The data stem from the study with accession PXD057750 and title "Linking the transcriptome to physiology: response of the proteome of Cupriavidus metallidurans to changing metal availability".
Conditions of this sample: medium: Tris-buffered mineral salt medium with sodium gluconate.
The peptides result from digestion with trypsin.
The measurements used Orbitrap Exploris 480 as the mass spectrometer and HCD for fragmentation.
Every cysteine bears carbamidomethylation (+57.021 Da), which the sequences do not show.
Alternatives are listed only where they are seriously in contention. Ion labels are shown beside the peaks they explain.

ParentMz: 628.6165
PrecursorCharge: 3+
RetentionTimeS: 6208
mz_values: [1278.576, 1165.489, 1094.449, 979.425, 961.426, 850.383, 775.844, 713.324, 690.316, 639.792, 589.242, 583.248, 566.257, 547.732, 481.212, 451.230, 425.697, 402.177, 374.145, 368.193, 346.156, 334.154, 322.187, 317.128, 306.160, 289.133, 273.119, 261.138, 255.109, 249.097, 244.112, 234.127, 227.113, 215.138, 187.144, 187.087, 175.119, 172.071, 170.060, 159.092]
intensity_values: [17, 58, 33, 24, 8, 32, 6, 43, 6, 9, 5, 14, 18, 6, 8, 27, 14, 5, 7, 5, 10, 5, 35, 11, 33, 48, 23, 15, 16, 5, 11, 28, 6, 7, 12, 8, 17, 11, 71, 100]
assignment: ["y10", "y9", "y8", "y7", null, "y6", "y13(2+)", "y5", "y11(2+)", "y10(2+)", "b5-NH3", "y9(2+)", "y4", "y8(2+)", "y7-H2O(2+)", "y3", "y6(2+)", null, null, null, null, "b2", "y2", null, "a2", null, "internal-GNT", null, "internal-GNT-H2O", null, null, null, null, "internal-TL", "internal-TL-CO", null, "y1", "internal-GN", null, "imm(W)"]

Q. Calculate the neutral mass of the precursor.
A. By the relation M = (m/z − 1.00728) × 3, M is 1882.828 Da.

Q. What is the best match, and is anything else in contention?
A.
* WFGNTLADEHFDEFR (99%)

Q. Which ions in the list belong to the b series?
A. b2.